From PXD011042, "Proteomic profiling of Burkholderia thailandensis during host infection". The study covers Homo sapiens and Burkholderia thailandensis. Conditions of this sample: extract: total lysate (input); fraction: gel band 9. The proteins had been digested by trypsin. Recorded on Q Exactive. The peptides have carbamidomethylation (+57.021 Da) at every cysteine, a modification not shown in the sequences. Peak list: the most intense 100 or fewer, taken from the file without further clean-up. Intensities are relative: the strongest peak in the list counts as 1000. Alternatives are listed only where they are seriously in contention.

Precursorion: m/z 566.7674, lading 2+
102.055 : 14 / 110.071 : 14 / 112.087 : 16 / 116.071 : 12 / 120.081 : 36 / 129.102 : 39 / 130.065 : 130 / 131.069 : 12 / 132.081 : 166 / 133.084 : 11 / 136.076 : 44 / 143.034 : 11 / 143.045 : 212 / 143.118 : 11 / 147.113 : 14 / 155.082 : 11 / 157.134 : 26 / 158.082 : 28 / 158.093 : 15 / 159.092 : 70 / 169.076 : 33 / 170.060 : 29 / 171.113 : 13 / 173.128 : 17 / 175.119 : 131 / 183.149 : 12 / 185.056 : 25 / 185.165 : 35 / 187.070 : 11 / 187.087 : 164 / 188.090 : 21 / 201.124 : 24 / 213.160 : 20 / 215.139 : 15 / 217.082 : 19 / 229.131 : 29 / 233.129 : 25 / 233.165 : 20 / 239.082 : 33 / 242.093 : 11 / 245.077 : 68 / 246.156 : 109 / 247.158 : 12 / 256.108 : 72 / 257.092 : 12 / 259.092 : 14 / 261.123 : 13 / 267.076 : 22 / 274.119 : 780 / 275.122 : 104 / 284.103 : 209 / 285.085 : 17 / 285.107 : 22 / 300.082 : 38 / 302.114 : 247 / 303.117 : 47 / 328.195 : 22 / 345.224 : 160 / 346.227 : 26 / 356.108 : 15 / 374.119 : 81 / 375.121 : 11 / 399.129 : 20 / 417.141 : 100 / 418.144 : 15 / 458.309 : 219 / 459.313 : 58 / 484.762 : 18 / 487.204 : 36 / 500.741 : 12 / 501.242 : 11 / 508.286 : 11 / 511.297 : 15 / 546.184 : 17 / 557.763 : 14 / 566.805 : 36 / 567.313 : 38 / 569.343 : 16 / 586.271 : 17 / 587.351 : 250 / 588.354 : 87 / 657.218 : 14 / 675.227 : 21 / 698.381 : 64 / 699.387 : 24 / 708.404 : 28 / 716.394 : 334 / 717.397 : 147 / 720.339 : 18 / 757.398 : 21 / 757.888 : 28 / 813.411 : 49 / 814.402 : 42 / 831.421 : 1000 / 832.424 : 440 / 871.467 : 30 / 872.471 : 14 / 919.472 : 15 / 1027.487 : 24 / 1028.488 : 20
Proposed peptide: DWDEEIVAR, high, 99%
Elemental formula: C49H73N13O18 | Calculated mass: 1131.5197 Da | Error: +0.5 ppm | Matched intensity: 76% | Bond coverage: 7 of 8 | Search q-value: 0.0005 | From protein: Transketolase (tkt, A0AAW9D3U1) | Location: 543-551 | Species: Burkholderia thailandensis | Observed mass: 1131.520 Da | Stretches of unproven order: D1-W2
Ions assigned: 102.055 (E immonium); 112.087 (R-NH3 immonium); 143.118 (internal VA-CO); 158.093 (y1-NH3+); 159.092 (W immonium); 171.113 (internal VA); 175.119 (y1+); 185.165 (internal IV-CO); 213.160 (internal IV); 217.082 (internal DE-CO); 229.131 (y2-NH3+); 245.077 (internal DE); 246.156 (y2+); 247.158 (y2+ isotope); 259.092 (internal EE); 274.119 (a2+); 275.122 (a2+ isotope); 284.103 (b2-H2O+); 285.107 (b2-H2O+ isotope); 302.114 (b2+); 303.117 (b2+ isotope); 328.195 (y3-NH3+); 345.224 (y3+); 346.227 (y3+ isotope); 356.108 (internal DEE-H2O); 374.119 (internal DEE); 375.121 (internal DEE isotope); 399.129 (b3-H2O+); 417.141 (b3+); 418.144 (b3+ isotope); 458.309 (y4+); 459.313 (y4+ isotope); 487.204 (internal DEEI); 500.741 (y8-NH3++); 501.242 (y8-NH3++ isotope); 546.184 (b4+); 557.763 (parent-H2O++); 569.343 (y5-H2O+); 587.351 (y5+); 588.354 (y5+ isotope); 657.218 (b5-H2O+); 675.227 (b5+); 698.381 (y6-H2O+); 699.387 (y6-H2O+ isotope); 716.394 (y6+); 717.397 (y6+ isotope); 813.411 (y7-H2O+); 814.402 (y7-NH3+); 831.421 (y7+); 832.424 (y7+ isotope)